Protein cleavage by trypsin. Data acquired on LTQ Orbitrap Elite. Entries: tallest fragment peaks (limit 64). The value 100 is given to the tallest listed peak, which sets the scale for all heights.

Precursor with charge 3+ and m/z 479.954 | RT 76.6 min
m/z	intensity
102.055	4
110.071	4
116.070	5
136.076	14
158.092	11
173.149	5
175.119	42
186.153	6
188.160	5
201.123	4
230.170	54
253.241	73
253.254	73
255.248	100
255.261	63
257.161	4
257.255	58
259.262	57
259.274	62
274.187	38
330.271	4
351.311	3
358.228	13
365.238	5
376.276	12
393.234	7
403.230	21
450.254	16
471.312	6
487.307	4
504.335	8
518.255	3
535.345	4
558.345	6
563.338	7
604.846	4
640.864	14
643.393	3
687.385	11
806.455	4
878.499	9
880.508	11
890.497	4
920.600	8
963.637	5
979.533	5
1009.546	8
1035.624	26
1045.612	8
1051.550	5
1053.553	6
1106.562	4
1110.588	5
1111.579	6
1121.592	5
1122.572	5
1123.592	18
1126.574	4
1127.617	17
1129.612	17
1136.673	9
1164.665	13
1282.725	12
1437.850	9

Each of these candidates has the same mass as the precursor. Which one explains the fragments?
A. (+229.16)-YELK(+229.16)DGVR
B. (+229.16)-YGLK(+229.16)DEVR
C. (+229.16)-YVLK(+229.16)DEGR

Which one? B, (+229.16)-YGLK(+229.16)DEVR. Per candidate, the matched b and y ions number 5 for A, 11 for B and 3 for C.

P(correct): 99%
Fragment annotation:
y1 +R 175.119
y2 +V 274.187
y3 +E 403.230
y4 +D 518.255
y7 +GLK(+229.16) 1045.612
b1 +(+229.16)-Y 393.234
b2 +G 450.254
b3 +L 563.338
b4 +K(+229.16) 920.600
b5 +D 1035.624
b6 +E 1164.665
y1-NH3 158.092
y2-NH3 257.161
a1 365.238
a3 535.345
a6 1136.673
precursor 1437.850
int(GLK(+229.16)D) 643.393
E immonium 102.055
Y immonium 136.076
whole tag 230.170